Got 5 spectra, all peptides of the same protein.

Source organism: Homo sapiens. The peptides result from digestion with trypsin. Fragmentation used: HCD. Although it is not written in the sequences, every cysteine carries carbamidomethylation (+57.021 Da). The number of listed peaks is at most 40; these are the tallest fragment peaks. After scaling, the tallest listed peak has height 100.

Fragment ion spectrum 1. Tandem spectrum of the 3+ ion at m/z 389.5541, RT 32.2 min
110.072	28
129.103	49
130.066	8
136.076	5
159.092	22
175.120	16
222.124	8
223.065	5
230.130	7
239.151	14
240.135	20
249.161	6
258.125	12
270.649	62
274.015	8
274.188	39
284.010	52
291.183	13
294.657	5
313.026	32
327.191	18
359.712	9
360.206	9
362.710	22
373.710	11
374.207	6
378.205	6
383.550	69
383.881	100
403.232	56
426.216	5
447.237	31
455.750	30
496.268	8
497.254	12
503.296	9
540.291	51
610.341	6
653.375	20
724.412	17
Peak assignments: 383.881 precursor-NH3 3+ | 383.550 precursor-H2O 3+ | 270.649 y4 2+ | 403.232 y3 | 540.291 y4 | 274.188 y2 | 447.237 b7 2+ | 455.750 y7 2+ | 110.072 imm. H | 362.710 y6 2+ | 159.092 imm. W | 653.375 y5 | 240.135 b2-NH3 | 327.191 y5 2+ | 724.412 y6 | 175.120 y1 | 239.151 b2-H2O | 258.125 int. WA | 497.254 b4-NH3 | 373.710 b6-H2O 2+ | 222.124 b3 2+ | 496.268 b4-H2O | 230.130 int. WA-CO | 610.341 b5-NH3 | 426.216 b3-NH3
Best hit: QKWALHEVR (secure)

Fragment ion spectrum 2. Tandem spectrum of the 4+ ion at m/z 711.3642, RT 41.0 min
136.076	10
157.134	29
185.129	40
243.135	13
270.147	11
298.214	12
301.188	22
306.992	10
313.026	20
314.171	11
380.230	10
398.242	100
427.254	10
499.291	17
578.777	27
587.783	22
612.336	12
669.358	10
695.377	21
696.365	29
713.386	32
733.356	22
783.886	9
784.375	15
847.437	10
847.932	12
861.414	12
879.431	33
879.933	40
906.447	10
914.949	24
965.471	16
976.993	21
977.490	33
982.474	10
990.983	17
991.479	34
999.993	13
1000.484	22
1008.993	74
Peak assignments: 398.242 y4 | 1008.993 y19 2+ | 185.129 b2 | 879.933 y16 2+ iso1 | 879.431 y16 2+ | 977.490 y19-CH4SO 2+ iso1 | 713.386 b7 | 696.365 b7-NH3 | 157.134 a2 | 914.949 y17 2+ | 301.188 y3 | 1000.484 y19-NH3 2+ | 733.356 y7 | 695.377 b7-H2O | 976.993 y19-CH4SO 2+ | 499.291 y5 | 965.471 y18 2+ | 999.993 y19-H2O 2+ | 243.135 int. LE | 612.336 b6 | 847.932 y16-CH4SO 2+ iso1 | 298.214 b3 | 861.414 y8 | 314.171 int. ALE | 847.437 y16-CH4SO 2+ | 380.230 y4-H2O | 669.358 y7-CH4SO | 427.254 b4
Best hit: LALEANTISTASVRPAQEEQSM(+15.99)TPPGK (secure)

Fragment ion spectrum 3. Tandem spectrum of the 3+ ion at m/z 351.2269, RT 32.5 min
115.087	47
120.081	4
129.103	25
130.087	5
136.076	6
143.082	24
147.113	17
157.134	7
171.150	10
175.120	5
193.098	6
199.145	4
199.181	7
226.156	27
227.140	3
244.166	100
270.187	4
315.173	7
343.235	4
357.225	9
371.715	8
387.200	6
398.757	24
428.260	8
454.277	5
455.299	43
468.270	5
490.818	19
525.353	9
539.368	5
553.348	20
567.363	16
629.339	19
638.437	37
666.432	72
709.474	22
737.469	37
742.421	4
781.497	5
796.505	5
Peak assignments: 244.166 y2 | 115.087 a2 | 455.299 y8 2+ | 226.156 y2-H2O | 129.103 y1-H2O | 143.082 b2 | 398.757 y7 2+ | 709.474 y6 | 490.818 y9 2+ | 147.113 y1 | 357.225 int. LSR | 428.260 int. ALSR | 796.505 y7 | 454.277 int. LSRP | 130.087 y1-NH3 | 343.235 y3 | 227.140 y2-NH3
Best hit: AALSRPIVPK (secure)

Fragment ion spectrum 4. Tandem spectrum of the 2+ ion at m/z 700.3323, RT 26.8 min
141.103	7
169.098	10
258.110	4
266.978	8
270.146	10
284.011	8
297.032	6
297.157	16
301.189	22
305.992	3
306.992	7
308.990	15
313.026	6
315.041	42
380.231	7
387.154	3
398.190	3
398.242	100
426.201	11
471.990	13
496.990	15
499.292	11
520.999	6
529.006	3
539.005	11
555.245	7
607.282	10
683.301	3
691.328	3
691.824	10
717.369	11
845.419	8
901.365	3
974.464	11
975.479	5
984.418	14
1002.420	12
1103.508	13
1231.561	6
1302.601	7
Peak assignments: 398.242 y4 | 301.189 y3 | 297.157 b3 | 984.418 b9-H2O | 1103.508 y10 | 1002.420 b9 | 717.369 y7 | 974.464 y9 | 499.292 y5 | 426.201 b4 | 169.098 b2 | 607.282 y11-H2O 2+ | 691.824 precursor-NH3 2+ | 845.419 y8 | 141.103 a2 | 380.231 y4-H2O | 1302.601 y12 | 555.245 b5 | 1231.561 y11 | 258.110 int. QE | 683.301 b6 | 691.328 precursor-H2O 2+ | 901.365 b8 | 387.154 int. QEE
Best hit: PAQEEQSMTPPGK (secure)

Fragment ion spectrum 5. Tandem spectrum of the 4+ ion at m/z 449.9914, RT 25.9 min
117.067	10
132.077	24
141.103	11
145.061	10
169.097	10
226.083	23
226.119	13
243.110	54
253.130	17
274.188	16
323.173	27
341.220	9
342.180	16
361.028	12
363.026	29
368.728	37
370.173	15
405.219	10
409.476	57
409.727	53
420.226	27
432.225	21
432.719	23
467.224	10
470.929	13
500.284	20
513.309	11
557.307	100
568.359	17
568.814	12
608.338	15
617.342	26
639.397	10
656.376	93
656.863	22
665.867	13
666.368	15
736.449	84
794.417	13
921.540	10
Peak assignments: 736.449 y7 | 368.728 y7 2+ | 323.173 int. PAGP | 420.226 int. PAGPP | 617.342 y12 2+ | 656.863 y13-H2O 2+ | 568.359 y5 | 342.180 a5 | 608.338 y12-H2O 2+ | 370.173 b5 | 666.368 y13 2+ iso1 | 665.867 y13 2+ | 226.119 int. PAG | 568.814 y11 2+ | 639.397 y6 | 145.061 b2 | 467.224 b6 | 117.067 a2 | 341.220 y3
Best hit: GSPAGPPPSQGQPAARPPK (secure)

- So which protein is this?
  Protein cramped-like (CRAMP1, Q96RY5).

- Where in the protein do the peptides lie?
  QKWALHEVR (364-372), GSPAGPPPSQGQPAARPPK (644-662), LALEANTISTASVRPAQEEQSMTPPGK (745-771), PAQEEQSMTPPGK (759-771), AALSRPIVPK (932-941).

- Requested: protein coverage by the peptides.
  In residues: 65 of 1269, or 5%.